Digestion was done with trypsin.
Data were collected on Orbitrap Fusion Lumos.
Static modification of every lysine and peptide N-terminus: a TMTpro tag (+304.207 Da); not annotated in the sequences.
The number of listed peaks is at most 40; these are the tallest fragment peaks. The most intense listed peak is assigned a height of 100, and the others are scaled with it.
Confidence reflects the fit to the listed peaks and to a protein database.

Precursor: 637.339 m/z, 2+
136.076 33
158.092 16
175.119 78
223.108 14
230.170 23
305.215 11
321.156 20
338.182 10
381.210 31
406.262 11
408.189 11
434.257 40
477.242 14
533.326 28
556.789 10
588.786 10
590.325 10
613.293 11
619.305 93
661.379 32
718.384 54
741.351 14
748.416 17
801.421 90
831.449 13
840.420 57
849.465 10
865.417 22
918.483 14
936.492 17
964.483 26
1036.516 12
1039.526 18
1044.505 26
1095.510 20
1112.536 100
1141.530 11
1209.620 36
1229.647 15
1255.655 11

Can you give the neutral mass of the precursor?
Taking the proton mass 1.00728 off the m/z and then multiplying by 2 gives 1272.663 Da.

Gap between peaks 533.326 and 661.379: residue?
Difference 128.053, in line with glutamine (Q) (residue mass 128.059).

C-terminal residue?
R, that is, arginine.

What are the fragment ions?
y_1+ +R	175.119
y_2+ +Y	338.182
y_5+ +STS	613.293
y_6+ +Q	741.351
y_7+ +V	840.420
b_1+ +E	434.257
b_2+ +V	533.326
b_3+ +Q	661.379
b_4+ +S	748.416
b_5+ +T	849.465
b_6+ +S	936.492
y_1-NH3+	158.092
y_2-NH3+	321.156
y_3-NH3+	408.189
b_5-H2O+	831.449
b_6-H2O+	918.483
a_1+	406.262
Y immonium	136.076
cleaved tag	305.215

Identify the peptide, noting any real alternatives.
1. EVQSTSYR (99%)